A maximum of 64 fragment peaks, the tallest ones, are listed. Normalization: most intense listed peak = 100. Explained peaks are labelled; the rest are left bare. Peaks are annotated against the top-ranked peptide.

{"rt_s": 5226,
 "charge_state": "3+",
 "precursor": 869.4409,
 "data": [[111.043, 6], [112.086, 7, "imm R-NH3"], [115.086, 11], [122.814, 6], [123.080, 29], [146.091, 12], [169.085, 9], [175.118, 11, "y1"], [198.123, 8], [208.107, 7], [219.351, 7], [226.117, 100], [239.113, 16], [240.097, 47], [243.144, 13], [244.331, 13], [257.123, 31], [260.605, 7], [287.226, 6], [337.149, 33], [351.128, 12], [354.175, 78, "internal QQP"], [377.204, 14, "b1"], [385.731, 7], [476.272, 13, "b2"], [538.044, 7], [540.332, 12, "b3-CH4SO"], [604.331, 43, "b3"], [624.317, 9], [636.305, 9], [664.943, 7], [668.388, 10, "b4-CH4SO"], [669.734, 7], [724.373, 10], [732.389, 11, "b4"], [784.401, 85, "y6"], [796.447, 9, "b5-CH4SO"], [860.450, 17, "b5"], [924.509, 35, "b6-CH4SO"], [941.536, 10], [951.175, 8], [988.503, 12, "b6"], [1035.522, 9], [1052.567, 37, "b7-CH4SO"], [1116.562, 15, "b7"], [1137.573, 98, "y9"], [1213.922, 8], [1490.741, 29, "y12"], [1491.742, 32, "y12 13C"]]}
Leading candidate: (tmt)-M(ox)VQQQQQPQQPQQPQQQQR
Confidence: 0.99
Alternatives: nothing close
Molecular formula: C104[13C]4H177N36[15N]O36S | Monoisotopic mass: 2605.2982 Da | Explained intensity: 55% | Protein: Uncharacterized protein (CHLRE_01g029800v5, A0A2K3E6P4) | Protein positions: 798-816 | Observed mass: 2605.301 Da

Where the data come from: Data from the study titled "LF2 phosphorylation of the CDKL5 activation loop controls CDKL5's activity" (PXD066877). The origin of the sample is Chlamydomonas reinhardtii. Recorded for this sample: method: TMT 6-plex, Q Exactive Plus. The digesting enzyme was trypsin. Fragmentation method: HCD.